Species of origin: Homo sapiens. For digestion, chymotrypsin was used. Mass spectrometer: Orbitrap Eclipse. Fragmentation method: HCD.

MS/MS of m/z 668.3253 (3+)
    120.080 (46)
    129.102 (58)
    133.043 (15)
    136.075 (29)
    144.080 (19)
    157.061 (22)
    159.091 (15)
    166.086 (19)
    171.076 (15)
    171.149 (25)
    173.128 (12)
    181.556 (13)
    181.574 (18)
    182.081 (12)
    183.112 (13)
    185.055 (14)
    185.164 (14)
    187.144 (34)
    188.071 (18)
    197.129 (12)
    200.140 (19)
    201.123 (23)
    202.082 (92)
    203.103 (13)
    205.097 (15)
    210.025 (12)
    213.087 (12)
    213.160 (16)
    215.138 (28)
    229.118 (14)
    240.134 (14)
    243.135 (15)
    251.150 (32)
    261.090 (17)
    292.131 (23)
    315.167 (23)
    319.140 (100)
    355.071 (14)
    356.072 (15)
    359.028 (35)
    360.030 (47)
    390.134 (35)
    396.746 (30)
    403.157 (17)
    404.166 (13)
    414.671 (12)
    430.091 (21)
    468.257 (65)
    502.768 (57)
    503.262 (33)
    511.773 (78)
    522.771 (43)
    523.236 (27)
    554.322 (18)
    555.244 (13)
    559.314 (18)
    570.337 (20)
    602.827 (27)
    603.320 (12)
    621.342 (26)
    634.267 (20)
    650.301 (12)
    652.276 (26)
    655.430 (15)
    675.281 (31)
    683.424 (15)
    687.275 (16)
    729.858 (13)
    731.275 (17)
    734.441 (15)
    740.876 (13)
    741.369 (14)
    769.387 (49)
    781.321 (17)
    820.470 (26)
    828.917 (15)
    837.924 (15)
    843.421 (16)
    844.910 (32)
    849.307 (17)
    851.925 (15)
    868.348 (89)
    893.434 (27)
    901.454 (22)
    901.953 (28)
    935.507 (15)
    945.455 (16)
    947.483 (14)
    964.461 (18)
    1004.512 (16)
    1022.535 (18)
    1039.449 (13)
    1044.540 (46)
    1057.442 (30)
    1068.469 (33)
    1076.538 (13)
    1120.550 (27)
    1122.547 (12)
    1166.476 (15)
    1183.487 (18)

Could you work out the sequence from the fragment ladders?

With m/z 668.3253 and charge 3+, the precursor has a neutral mass of 2001.954 Da.

y series from the C-terminal end, starting value H2O + H+ (19.018):
y1 182.081: +163.063 = Y
y2 319.140: +137.059 = H
y4 523.236: +204.096 = a gap that fits F + G (order open)
y5 652.276: +129.040 = E
y6 781.321: +129.045 = E
y7 868.348: +87.027 = S
y9 1068.469: +200.121 = a gap that fits L/I + S, or T + V (order open)
y10 1183.487: +115.018 = D
What is left from the last y ion to MH+: 819.47 = an unassigned stretch

Start at 1.007 (a proton) and follow the b series from the N-terminus:
b2 202.082: +201.075 = a gap that fits N + S (order open)
b3 315.167: +113.085 = L/I
b5 570.337: +255.170 = a gap that fits R + V (order open)
b6 683.424: +113.087 = L/I
b7 820.470: +137.046 = H
b8 935.507: +115.037 = D
b9 1022.535: +87.028 = S

Across the two ladders, b 1022.535 to the complement of y 868.348: 113.09 = L/I

Together the steps give [gap 201.075]L[gap 255.170]LHDSLSEE[gap 204.096]HY, with each open stretch written as its mass. Read L as L or I.

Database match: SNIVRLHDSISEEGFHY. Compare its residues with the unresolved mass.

The gap of 201.075 is SN, calculated 201.075.
The gap of 255.170 is VR, calculated 255.170.
The gap of 204.096 is GF, calculated 204.090.
Its calculated mass is 2001.954 Da, and the precursor gives 2001.954.

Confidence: firm, 99%
Assignments: y1 = 182.081 | y2 = 319.140 | y4 = 523.236 | y5 = 652.276 | y6 = 781.321 | y7 = 868.348 | y9 = 1068.469 | y10 = 1183.487 | y14++ = 844.910 | y15++ = 901.454 | b2 = 202.082 | b3 = 315.167 | b5 = 570.337 | b6 = 683.424 | b7 = 820.470 | b8 = 935.507 | b8++ = 468.257 | b9 = 1022.535 | b9++ = 511.773 | b13++ = 740.876 | b14++ = 769.387 | y5-H2O = 634.267 | b2-NH3 = 185.055 | b9-H2O = 1004.512 | b9-H2O++ = 502.768 | b9-NH3++ = 503.262 | b10-H2O++ = 559.314 | b11-H2O++ = 602.827 | b11-NH3++ = 603.320 | a6 = 655.430 | int(SI-CO) = 173.128 | int(SI-H2O) = 183.112 | int(IV-CO) = 185.164 | int(SI) = 201.123 | int(GF) = 205.097 | int(IV) = 213.160 | int(LH) = 251.150 | immonium F = 120.080 | immonium Y = 136.075 | y15++ 13C = 901.953